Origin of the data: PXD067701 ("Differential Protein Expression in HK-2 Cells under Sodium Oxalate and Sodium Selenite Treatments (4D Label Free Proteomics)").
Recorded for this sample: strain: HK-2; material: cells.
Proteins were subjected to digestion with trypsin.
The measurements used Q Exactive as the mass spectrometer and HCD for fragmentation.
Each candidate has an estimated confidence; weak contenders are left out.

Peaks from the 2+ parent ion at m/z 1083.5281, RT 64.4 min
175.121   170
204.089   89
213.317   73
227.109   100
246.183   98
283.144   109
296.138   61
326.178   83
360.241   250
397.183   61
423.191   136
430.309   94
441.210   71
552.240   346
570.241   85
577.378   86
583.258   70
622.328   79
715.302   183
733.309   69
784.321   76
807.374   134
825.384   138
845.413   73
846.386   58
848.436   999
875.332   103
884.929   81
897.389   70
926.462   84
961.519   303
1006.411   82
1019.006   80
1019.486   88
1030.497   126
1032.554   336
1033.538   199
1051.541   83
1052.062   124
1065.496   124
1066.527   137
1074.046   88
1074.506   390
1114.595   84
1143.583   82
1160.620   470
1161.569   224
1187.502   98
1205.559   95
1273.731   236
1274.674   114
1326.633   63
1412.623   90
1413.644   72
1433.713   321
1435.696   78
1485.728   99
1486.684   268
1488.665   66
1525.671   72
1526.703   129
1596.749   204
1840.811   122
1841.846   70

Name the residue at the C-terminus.
It is arginine (R).

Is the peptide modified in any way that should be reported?
Yes, this peptide has carbamidomethylation on C7.

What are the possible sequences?
EPVDEYC[Carbamidomethyl]IQALPEFDGKR [99%]

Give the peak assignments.
175.121 -> y1, 360.241 -> y3, 622.328 -> y5, 848.436 -> y7, 961.519 -> y8, 1032.554 -> y9, 1160.620 -> y10, 1433.713 -> y12, 1019.006 -> y17++, 326.178 -> b3, 441.210 -> b4, 570.241 -> b5, 733.309 -> b6, 1006.411 -> b8, 1143.583 -> y10-NH3, 423.191 -> b4-H2O, 552.240 -> b5-H2O, 715.302 -> b6-H2O, 875.332 -> b7-H2O, 1187.502 -> b10-H2O, 1526.703 -> b13-H2O, 1074.506 -> precursor-H2O++

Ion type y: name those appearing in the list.
y1, y3, y5, y7, y8, y9, y10, y12 and y17.